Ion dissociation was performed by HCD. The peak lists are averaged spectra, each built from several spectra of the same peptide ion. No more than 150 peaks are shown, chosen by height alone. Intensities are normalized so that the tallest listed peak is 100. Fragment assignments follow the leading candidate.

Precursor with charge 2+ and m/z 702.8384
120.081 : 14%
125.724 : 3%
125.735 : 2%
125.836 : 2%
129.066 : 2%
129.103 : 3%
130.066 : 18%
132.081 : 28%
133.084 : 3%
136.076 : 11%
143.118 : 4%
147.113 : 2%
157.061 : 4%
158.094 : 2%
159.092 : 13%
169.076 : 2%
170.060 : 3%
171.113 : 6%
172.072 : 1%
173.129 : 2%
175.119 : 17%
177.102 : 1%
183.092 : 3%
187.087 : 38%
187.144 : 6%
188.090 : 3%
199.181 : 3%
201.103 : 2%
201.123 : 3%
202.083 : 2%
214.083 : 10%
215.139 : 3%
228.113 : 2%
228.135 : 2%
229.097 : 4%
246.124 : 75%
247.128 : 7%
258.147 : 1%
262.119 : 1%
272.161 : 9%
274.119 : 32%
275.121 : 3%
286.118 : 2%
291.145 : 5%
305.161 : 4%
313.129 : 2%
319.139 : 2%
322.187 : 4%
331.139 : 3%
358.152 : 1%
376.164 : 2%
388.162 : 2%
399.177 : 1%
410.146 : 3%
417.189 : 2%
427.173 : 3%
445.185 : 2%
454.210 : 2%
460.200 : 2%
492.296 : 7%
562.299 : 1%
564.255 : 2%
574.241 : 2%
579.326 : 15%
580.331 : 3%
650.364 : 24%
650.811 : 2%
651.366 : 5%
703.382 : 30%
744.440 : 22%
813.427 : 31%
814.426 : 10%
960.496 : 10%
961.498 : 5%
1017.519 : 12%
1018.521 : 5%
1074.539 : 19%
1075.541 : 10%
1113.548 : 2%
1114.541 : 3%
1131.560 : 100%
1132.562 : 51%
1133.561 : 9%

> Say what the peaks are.
175.119	y1
322.187	y2
492.296	y4
579.326	y5
650.364	y6
813.427	y7
960.496	y8
1017.519	y9
1074.539	y10
1131.560	y11
274.119	b2
331.139	b3
388.162	b4
445.185	b5
158.094	y1-NH3
305.161	y2-NH3
562.299	y5-NH3
1113.548	y11-H2O
1114.541	y11-NH3
650.811	y12-NH3++
313.129	b3-H2O
427.173	b5-H2O
574.241	b6-H2O
246.124	a2
417.189	a5
143.118	GL-CO internal
171.113	GL internal
172.072	GGG internal
258.147	SGL internal
262.119	GGF internal
319.139	GGGF internal
358.152	WGGG internal
120.081	immonium F
136.076	immonium Y
159.092	immonium W
247.128	a2 13C
275.121	b2 13C
580.331	y5 13C
651.366	y6 13C
814.426	y7 13C
961.498	y8 13C
1018.521	y9 13C
1075.541	y10 13C
1132.562	y11 13C
1133.561	y11 13C2

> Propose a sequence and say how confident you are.
SWGGGFYASGLFR
P(correct): 99%

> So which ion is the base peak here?
At m/z 1131.560: y11, corresponding to the last 11 residues (GGGFYASGLFR), charge 1+.